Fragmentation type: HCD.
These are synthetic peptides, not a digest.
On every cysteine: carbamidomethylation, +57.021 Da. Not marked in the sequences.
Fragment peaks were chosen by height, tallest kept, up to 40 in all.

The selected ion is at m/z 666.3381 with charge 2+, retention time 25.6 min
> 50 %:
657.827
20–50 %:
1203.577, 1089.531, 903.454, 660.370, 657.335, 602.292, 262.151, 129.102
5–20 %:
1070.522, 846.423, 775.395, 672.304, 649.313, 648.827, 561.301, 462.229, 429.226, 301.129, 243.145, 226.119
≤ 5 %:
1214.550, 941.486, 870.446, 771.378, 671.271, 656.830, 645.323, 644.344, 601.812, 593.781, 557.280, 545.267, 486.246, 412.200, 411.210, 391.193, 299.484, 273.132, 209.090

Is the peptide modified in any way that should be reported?
None to report.

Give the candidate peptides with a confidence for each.
KNWGADVVAESR 99%

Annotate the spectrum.
* 262.151 = y2
* 391.193 = y3
* 462.229 = y4
* 561.301 = y5
* 660.370 = y6
* 775.395 = y7
* 846.423 = y8
* 903.454 = y9
* 1089.531 = y10
* 545.267 = y10^2
* 1203.577 = y11
* 602.292 = y11^2
* 243.145 = b2
* 429.226 = b3
* 486.246 = b4
* 557.280 = b5
* 672.304 = b6
* 771.378 = b7
* 870.446 = b8
* 941.486 = b9
* 1070.522 = b10
* 593.781 = y11-17^2
* 226.119 = b2-17
* 411.210 = b3-18
* 412.200 = b3-17
* 657.335 = precursor-18^2
* 657.827 = precursor-17^2
* 273.132 = int(NW-28)
* 301.129 = int(NW)

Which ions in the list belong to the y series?
y2, y3, y4, y5, y6, y7, y8, y9, y10 and y11.